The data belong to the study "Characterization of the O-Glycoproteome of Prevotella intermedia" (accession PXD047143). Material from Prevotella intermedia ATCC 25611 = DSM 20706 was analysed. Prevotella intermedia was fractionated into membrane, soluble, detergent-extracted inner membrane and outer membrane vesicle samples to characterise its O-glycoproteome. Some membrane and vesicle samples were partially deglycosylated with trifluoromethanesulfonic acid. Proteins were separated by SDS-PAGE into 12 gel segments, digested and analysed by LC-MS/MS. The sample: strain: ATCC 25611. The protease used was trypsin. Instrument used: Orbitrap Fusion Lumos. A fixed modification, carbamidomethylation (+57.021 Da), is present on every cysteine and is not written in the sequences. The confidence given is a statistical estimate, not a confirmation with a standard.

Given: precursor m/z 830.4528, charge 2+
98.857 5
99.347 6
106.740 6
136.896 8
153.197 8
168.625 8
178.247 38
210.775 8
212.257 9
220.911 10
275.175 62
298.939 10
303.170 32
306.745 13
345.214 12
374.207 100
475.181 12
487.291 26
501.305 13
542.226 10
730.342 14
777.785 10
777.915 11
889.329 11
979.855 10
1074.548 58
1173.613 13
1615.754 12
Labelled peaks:
345.214,y3
501.305,y5
1074.548,y10
1173.613,y11
303.170,b2
374.207,b3
487.291,b4
275.175,a2
475.181,internal PDDF
Proposed sequence: [Delta:H(2)C(2)]-LYAIVPDDFVGVTPK
Assignment confidence: 35%
Precursor neutral mass: 1658.891 Da